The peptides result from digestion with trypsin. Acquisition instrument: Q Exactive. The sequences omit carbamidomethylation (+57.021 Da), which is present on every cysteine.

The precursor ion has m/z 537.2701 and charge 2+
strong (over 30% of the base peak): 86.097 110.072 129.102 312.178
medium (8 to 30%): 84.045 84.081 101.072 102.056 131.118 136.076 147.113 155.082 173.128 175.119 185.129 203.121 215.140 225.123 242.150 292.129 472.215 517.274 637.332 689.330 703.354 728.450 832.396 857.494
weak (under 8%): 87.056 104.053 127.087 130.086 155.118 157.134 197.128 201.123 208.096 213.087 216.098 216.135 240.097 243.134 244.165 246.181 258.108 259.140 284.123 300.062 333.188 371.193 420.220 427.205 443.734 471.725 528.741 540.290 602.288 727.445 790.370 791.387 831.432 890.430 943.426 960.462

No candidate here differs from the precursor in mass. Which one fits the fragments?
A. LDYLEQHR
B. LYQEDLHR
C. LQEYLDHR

LQEYLDHR, listed as C.

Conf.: 90%
Identified fragments: 84.05 -> imm E-H2O; 86.10 -> imm L/I; 101.07 -> imm Q; 102.06 -> imm E; 110.07 -> imm H; 136.08 -> imm Y; 175.12 -> y(1); 225.12 -> b(2)-NH3; 240.10 -> int(QE-H2O); 242.15 -> b(2); 258.11 -> int(QE); 312.18 -> y(2); 371.19 -> b(3); 427.21 -> y(3); 471.73 -> y(7)-H2O++; 472.22 -> y(7)-NH3++; 540.29 -> y(4); 703.35 -> y(5); 832.40 -> y(6); 943.43 -> y(7)-NH3; 960.46 -> y(7)